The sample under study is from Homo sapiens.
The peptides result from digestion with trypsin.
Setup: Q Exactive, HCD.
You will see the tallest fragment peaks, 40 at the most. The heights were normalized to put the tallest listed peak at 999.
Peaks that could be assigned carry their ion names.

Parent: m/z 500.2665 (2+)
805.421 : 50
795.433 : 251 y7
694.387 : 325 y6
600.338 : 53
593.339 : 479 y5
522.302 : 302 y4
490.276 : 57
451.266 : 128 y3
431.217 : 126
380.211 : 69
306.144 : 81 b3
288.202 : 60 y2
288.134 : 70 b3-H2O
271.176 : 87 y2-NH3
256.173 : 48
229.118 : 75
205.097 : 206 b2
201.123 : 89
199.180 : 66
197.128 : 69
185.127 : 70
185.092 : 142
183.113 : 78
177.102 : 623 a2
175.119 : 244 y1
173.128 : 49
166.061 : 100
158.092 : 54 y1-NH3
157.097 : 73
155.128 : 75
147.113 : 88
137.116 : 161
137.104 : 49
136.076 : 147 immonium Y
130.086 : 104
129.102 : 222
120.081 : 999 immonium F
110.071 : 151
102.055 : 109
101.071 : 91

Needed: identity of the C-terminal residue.
Arginine [R].

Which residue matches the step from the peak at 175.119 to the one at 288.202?
Gap: 113.083 | Match: leucine or isoleucine (L/I) | Residue mass: 113.084

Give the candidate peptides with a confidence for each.
1) GFTTAAYLR [99%]